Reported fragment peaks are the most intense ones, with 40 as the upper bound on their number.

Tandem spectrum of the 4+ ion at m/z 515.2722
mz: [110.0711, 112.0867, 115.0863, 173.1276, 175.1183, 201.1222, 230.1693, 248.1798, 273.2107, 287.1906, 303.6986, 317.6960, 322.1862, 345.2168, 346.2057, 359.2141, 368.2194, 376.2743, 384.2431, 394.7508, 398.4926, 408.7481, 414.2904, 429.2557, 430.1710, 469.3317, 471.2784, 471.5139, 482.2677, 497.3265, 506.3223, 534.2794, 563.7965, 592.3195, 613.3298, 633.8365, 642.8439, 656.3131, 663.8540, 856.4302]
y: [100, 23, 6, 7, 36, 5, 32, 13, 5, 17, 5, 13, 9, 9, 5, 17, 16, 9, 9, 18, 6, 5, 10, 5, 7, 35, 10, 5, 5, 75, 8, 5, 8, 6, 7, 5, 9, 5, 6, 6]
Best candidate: [TMT6plex]-GPLHTVVGMRPDS[Phospho]ARR [almost certain, 98%]
Modified residues: a TMT 6/10/11-plex tag on the N-terminus and phosphorylation on S13
Elemental formula: C81[13C]4H146N28[15N]O26PS
Calculated mass: 2057.0557 Da
Mass error: +2.0 ppm
Cleavages seen: 6 of 15
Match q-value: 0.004
Protein match: EF-hand domain-containing protein (CHLRE_03g202600v5, A0A2K3DZA1)
Neutral mass: 2057.060 Da
Residues the ladder does not order: V6-R15
Peaks accounted for: 110.0711 = imm. H, 112.0867 = imm. R-NH3, 173.1276 = TV-CO internal, 175.1183 = y1, 201.1222 = TV internal, 230.1693 = intact tag, 287.1906 = b1, 317.6960 = b4++, 359.2141 = b5-H2O++, 368.2194 = b5++, 384.2431 = b2, 408.7481 = b6-H2O++, 469.3317 = a3, 471.2784 = y4-H3PO4, 497.3265 = b3, 563.7965 = y10-H3PO4++, 613.3298 = y11-H3PO4++, 663.8540 = y12-H3PO4++

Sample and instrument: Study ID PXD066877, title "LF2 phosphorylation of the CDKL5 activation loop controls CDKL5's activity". The sample analysed here came from Chlamydomonas reinhardtii. Sample details: method: TMT 6-plex, Q Exactive Plus. Digestion protease: trypsin. Precursor fragmentation: HCD.